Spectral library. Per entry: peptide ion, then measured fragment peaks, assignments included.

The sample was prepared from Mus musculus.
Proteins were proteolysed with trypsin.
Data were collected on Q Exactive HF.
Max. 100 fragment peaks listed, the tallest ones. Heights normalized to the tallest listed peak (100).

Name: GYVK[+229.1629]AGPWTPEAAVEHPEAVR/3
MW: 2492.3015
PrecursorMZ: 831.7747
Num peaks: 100
120.0811 12
136.0759 23 immonium Y
138.0553 3
155.0817 9
158.0927 8 y1-17
159.0919 9 immonium W
171.1131 3
175.1192 27 y1
175.1565 3
176.1601 4
181.0973 3
188.1599 9
193.0974 3 a2
195.0880 3
199.1079 15
201.0872 4
221.1035 3
226.0823 3
226.1190 4 int(AGP)
227.1028 18
228.1343 2
230.0661 10
230.1704 100 whole tag
235.1191 4
244.0927 4
248.1807 18
250.1187 3
256.1292 4
256.1444 8
272.1714 3
284.1242 3
284.1392 7
287.1922 3
288.1336 3
298.1397 21 int(PEA)
302.1345 4
304.0429 7
313.1027 19
313.2434 3
315.1298 2
315.2599 4
330.2703 3
331.1135 8
345.2241 7 y3
346.1514 3
358.1718 3
369.1777 5 int(PEAA)
369.2140 3
376.2760 34
383.1924 3
384.1401 18
386.2598 11
397.2087 4 int(PEAV)
402.1505 10
433.2979 3
437.2146 3 int(AVEH)
447.3127 18
457.3339 3
473.3293 3
486.3242 8 int(K[+229.1629]AG)
489.3609 3
513.1835 3
514.3193 4
531.1937 3
546.3815 3
548.3611 24
554.2928 3 y5-17
565.2734 3
571.3204 34 y5
587.3721 7
602.3341 10
649.4243 4 a4
677.4188 22 b4
685.4194 4
706.3524 3
708.3787 33 y6
709.2491 2
715.4185 3
720.4614 4 a5
734.3470 7
742.4401 18
744.8867 4
748.4561 11 b5
781.4038 4
784.3247 3
805.4780 16 b6
808.2982 3
828.3514 3
834.3743 3
837.4222 15 y7
855.5245 7
936.4904 8 y8
960.4411 3
1007.5287 13 y9
1060.6132 11
1078.5658 14 y10
1207.6082 3 y11
1261.6708 3
1304.6624 30 y12
1505.6885 3
Confidence in the match: 99%